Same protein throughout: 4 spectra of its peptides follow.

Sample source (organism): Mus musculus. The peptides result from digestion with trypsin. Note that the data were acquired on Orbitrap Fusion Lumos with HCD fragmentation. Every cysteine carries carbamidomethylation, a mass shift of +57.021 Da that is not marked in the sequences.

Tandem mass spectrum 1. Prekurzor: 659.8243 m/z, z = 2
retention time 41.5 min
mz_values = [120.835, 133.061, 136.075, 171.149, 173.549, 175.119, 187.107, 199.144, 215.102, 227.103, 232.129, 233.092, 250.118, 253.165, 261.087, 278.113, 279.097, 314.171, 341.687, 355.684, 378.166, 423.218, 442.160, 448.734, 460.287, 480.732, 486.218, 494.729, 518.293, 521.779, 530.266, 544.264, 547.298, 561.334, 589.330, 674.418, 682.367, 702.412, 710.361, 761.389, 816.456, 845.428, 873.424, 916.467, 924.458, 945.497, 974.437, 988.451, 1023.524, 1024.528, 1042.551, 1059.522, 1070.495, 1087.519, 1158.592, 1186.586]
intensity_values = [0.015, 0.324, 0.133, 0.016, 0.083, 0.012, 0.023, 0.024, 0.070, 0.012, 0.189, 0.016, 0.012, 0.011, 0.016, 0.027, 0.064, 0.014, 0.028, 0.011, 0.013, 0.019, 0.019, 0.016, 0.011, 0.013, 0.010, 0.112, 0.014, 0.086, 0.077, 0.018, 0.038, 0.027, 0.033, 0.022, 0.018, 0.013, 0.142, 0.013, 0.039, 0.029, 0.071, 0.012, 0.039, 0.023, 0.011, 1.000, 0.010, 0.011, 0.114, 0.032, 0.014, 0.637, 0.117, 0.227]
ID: LRNYYYDVVN [very strong, 99%]
Explained peaks: 133.061: y1+, 232.129: y2+, 547.298: b4+, 710.361: b5+, 355.684: b5++, 873.424: b6+, 988.451: b7+, 494.729: b7++, 1087.519: b8+, 544.264: b8++, 1186.586: b9+, 215.102: y2-NH3+, 314.171: y3-NH3+, 253.165: b2-NH3+, 530.266: b4-NH3+, 486.218: b7-NH3++, 1070.495: b8-NH3+, 682.367: a5+, 845.428: a6+, 1059.522: a8+, 1158.592: a9+, 171.149: internal VV-CO, 199.144: internal VV, 279.097: internal YD, 378.166: internal YDV, 442.160: internal YYD, 136.075: imm. Y
Probably co-isolated: YNPENLATLER, charge 2, m/z 660.33; its peaks: 175.119: y1+, 278.113: b2+, 518.293: y4+, 589.330: y5+, 702.412: y6+, 816.456: y7+, 945.497: y8+, 1042.551: y9+

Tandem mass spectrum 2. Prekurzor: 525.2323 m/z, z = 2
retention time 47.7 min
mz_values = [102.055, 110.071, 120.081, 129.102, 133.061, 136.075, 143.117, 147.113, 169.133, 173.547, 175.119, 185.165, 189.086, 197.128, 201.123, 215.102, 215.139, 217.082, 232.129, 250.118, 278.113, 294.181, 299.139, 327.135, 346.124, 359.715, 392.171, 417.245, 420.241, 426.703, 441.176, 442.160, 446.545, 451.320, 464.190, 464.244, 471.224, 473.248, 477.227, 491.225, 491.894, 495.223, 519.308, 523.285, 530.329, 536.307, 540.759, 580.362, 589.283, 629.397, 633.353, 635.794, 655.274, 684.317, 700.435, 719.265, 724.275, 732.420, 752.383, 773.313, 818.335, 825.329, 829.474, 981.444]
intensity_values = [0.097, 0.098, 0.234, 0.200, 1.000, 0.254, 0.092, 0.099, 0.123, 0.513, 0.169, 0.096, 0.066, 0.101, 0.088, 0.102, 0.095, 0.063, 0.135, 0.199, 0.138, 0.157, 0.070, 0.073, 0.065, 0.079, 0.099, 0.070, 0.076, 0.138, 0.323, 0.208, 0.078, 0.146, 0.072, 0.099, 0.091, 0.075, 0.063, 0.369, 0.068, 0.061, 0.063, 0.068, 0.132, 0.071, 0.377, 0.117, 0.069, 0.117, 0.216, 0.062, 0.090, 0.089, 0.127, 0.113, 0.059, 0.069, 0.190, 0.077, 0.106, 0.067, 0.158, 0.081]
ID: NYYYDVVN [very strong, 98%]
Explained peaks: 133.061: y1+, 232.129: y2+, 278.113: b2+, 441.176: b3+, 719.265: b5+, 818.335: b6+, 215.102: y2-NH3+, 250.118: a2+, 442.160: internal YYD, 136.075: imm. Y
Probably co-isolated: KGGKEFVEAVLELR, charge 3, m/z 525.63; its peaks: 175.119: y1+, 417.245: y3+, 530.329: y4+, 629.397: y5+, 700.435: y6+, 829.474: y7+

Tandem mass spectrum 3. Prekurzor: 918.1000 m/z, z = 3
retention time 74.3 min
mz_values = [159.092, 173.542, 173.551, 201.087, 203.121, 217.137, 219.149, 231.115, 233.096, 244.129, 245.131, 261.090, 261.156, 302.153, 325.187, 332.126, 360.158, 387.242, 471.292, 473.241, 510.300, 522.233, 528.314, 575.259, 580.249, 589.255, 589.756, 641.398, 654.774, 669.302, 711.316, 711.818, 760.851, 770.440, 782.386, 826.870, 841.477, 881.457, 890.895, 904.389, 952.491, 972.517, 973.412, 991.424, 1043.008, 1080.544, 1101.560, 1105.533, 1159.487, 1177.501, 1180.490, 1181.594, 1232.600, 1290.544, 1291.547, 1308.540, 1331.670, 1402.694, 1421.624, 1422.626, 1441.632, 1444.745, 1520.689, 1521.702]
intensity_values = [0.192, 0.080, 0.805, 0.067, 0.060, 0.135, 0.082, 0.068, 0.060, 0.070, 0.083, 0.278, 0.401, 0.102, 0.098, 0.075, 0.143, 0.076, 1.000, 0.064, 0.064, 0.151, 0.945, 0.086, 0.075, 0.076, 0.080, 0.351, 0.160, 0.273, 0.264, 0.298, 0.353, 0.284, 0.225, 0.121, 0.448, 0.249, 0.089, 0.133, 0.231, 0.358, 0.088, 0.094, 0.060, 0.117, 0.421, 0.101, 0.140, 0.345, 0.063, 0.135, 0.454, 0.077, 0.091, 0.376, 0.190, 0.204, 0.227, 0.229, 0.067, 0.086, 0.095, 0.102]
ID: MIGICEAESWMLVMEMAELGPLNK [very strong, 99%]
Explained peaks: 261.156: y2+, 471.292: y4+, 528.314: y5+, 641.398: y6+, 770.440: y7+, 841.477: y8+, 972.517: y9+, 1101.560: y10+, 1232.600: y11+, 1331.670: y12+, 1444.745: y13+, 245.131: b2+, 302.153: b3+, 904.389: b8+, 991.424: b9+, 1177.501: b10+, 1308.540: b11+, 1421.624: b12+, 1520.689: b13+, 244.129: y2-NH3+, 973.412: b9-H2O+, 1159.487: b10-H2O+, 217.137: a2+, 201.087: internal EA, 203.121: internal VM-CO, 231.115: internal VM, 233.096: internal ME-CO, 261.090: internal ME, 325.187: internal PLN, 332.126: internal EMA, 360.158: internal VME, 473.241: internal LVME, 159.092: imm. W, 1422.626: b12+ isotope, 1521.702: b13+ isotope

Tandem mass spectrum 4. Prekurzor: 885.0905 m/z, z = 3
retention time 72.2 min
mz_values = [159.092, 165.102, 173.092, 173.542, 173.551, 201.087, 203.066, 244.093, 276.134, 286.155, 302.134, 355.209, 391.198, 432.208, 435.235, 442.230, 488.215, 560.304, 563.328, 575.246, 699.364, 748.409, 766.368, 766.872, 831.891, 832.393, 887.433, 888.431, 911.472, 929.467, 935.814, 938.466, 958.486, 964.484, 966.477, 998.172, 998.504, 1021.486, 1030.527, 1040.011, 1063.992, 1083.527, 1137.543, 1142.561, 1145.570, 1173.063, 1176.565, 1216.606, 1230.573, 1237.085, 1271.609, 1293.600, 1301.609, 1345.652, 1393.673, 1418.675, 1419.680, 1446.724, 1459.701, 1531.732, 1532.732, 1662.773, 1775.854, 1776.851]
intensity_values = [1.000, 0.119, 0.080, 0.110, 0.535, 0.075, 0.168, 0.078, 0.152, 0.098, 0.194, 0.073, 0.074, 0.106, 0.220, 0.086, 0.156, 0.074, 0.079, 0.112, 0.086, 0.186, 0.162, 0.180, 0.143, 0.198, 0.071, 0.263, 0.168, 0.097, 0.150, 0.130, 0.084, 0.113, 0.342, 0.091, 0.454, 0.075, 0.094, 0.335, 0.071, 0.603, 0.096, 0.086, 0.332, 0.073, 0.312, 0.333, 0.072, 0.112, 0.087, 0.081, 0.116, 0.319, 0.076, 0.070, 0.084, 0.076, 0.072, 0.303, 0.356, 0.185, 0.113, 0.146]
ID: SDVWSFGVLMWEAFSYGQKPYR [very strong, 99%]
Explained peaks: 435.235: y3+, 563.328: y4+, 748.409: y6+, 911.472: y7+, 998.504: y8+, 1145.570: y9+, 1216.606: y10+, 1345.652: y11+, 1531.732: y12+, 766.368: y12++, 1662.773: y13+, 831.891: y13++, 1775.854: y14+, 888.431: y14++, 966.477: y16++, 1040.011: y17++, 1083.527: y18++, 1176.565: y19++, 203.066: b2+, 302.134: b3+, 488.215: b4+, 575.246: b5+, 173.092: internal EA-CO, 201.087: internal EA, 286.155: internal VW, 391.198: internal SFGV, 159.092: imm. W, 766.872: y12++ isotope, 832.393: y13++ isotope, 1532.732: y12+ isotope, 1776.851: y14+ isotope

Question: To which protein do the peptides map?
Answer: Tyrosine-protein kinase SYK (Syk, P48025).

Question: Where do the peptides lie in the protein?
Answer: MIGICEAESWMLVMEMAELGPLNK (429-452), SDVWSFGVLMWEAFSYGQKPYR (547-568), LRNYYYDVVN (620-629), NYYYDVVN (622-629).

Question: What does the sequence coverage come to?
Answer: 9% (56 of 629 residues).